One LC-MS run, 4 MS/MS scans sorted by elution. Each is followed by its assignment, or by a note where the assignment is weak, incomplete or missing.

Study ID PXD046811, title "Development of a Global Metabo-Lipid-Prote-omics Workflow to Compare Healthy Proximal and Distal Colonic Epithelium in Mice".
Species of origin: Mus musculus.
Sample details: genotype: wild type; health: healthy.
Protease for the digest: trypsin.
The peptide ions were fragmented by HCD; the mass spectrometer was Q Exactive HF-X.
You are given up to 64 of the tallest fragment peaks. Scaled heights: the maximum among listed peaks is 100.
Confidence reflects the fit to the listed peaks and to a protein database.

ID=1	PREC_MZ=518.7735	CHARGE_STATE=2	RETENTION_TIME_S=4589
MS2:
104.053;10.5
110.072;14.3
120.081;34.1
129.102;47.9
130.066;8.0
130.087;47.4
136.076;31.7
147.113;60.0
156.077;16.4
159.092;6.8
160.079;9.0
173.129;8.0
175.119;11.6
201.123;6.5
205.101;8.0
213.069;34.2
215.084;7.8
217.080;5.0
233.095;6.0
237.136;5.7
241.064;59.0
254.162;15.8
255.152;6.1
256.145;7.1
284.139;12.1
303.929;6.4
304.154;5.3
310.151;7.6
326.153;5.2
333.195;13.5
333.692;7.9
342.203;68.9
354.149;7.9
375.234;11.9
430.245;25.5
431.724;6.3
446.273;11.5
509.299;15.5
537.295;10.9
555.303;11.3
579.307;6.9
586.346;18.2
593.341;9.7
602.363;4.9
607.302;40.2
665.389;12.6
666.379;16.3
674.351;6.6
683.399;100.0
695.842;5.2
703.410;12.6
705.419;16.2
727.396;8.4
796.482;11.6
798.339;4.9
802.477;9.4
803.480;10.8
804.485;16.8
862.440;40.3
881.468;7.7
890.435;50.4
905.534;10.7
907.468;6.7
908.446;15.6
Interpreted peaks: nothing assigned
Peptide candidates: no peptide assigned

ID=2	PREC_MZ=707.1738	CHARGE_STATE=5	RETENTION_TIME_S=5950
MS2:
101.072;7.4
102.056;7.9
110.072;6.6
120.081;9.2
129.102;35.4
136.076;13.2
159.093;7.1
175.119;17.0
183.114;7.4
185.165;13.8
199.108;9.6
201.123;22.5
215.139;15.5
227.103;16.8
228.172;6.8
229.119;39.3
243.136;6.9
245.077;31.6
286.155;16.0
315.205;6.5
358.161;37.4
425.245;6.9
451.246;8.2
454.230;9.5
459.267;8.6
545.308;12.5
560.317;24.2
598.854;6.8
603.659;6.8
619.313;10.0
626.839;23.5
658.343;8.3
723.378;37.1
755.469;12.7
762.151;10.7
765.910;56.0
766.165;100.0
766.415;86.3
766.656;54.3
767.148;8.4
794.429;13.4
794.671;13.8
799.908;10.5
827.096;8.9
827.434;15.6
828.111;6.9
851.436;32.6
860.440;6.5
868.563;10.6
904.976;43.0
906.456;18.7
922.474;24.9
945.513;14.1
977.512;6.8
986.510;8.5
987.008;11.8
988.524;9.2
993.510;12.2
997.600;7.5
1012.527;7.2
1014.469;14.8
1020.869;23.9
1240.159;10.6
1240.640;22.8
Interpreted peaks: nothing assigned
Peptide candidates: not identified

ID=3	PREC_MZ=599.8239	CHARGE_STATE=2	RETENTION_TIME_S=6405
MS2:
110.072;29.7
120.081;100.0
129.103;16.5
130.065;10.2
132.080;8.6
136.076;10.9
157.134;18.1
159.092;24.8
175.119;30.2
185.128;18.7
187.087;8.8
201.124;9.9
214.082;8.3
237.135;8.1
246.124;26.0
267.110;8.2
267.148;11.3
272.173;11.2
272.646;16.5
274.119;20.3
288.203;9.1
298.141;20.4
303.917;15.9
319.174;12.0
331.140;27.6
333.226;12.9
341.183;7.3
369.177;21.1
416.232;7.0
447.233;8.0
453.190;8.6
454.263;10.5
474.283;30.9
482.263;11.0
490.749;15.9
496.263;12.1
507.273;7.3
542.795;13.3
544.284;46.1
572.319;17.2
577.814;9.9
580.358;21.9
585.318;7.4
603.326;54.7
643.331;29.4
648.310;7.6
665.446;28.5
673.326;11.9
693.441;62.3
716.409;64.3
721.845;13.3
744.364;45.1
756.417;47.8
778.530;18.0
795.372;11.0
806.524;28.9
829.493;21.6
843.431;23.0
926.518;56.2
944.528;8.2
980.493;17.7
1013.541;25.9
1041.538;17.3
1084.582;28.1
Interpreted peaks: nothing assigned
Peptide candidates: unassigned
Some peaks fit a peptide that may have been co-isolated: VLRPGGLLFFWEHVAEPQGSR [z=4] - 175.119 (y1), 319.174 (y3), 447.233 (y4), 544.284 (y5), 580.358 (b6), 673.326 (y6), 693.441 (b7), 744.364 (y7), 806.524 (b8), 843.431 (y8), 980.493 (y9)

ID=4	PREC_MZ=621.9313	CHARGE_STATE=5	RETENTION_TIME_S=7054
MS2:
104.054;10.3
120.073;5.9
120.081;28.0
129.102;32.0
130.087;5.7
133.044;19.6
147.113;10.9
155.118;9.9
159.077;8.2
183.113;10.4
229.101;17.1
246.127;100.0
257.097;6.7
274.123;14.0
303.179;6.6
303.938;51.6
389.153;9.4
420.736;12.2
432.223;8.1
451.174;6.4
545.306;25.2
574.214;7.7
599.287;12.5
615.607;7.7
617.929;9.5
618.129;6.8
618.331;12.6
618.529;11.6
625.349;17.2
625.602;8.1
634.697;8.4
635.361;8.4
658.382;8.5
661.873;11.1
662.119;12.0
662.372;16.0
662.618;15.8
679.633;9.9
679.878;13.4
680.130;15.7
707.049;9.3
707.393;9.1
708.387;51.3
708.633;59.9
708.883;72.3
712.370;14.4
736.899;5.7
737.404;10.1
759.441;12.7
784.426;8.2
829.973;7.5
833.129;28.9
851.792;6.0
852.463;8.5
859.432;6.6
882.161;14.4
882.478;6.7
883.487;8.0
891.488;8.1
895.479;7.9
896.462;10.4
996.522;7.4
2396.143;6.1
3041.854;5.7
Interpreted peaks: nothing assigned
Peptide candidates: not identified